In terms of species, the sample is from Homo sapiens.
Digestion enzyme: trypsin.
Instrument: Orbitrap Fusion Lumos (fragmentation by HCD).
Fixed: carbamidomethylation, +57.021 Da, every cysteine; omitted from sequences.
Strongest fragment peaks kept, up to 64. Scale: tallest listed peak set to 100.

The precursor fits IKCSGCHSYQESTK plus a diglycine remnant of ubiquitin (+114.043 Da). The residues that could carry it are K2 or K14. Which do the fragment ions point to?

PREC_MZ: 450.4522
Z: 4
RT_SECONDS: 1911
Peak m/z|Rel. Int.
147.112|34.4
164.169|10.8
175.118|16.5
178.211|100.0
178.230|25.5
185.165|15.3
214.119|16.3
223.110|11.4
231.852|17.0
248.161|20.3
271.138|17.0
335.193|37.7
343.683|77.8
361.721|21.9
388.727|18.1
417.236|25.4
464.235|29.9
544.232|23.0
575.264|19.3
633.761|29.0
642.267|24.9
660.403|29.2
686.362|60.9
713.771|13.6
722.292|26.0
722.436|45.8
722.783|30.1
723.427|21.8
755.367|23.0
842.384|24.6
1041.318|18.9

The modification lies on K2, hence IK(+114.04)CSGCHSYQESTK. ion(s): y(1) at 147.112, y(3) at 335.193 and y(4) at 464.235 | fits: K2 | does not fit: K14.

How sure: 99%
Assignments:
ion	m/z
y(1)	147.112
y(2)	248.161
y(3)	335.193
y(4)	464.235
y(6)	755.367
y(7)	842.384
y(11)^2	642.267
y(12)^2	722.292
y(5)-NH3	575.264
y(11)-NH3^2	633.761
y(12)-NH3^2	713.771